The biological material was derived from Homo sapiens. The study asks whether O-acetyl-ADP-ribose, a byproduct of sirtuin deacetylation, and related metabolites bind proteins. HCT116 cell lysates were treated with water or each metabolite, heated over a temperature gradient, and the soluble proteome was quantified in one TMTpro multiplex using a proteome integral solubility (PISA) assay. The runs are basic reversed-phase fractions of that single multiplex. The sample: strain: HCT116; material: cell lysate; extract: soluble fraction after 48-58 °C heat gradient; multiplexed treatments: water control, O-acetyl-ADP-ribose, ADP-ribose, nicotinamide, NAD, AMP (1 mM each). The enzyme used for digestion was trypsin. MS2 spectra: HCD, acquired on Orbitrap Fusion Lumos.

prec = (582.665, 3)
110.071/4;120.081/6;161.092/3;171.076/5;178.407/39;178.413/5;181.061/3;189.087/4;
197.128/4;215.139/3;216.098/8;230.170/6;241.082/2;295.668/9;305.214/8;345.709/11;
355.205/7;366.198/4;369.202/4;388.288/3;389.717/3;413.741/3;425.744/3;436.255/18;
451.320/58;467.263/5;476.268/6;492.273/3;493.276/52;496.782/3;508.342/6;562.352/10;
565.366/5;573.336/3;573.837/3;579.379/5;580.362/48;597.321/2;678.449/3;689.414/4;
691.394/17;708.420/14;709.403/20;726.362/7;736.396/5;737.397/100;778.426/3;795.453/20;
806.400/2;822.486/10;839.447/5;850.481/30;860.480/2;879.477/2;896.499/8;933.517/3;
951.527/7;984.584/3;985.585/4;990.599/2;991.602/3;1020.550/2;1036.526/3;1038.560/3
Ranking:
1) (tmtpro)-MGPFLTSQEK(tmtpro)	very strong, 99%
Explained intensity: 73%; Backbone bonds with an ion: 8 of 9; Species: Homo sapiens
Identified fragments: 451.32 [y1 +K(tmtpro)], 580.36 [y2 +E], 708.42 [y3 +Q], 795.45 [y4 +S], 896.50 [y5 +T], 436.26 [b1 +(tmtpro)-M], 493.28 [b2 +G], 737.40 [b4 +PF], 850.48 [b5 +L], 951.53 [b6 +T], 1038.56 [b7 +S], 562.35 [y2-H2O], 691.39 [y3-NH3], 345.71 [y3-H2O 2+], 778.43 [y4-NH3], 389.72 [y4-NH3 2+], 879.48 [y5-NH3], 496.78 [y6-NH3 2+], 933.52 [b6-H2O], 1020.55 [b7-H2O], 709.40 [a4], 822.49 [a5], 161.09 [int(TS-CO)], 171.08 [int(TS-H2O)], 189.09 [int(TS)], 197.13 [int(LT-H2O)], 215.14 [int(LT)], 216.10 [int(SQ)], 120.08 [immonium F], 305.21 [cleaved tag]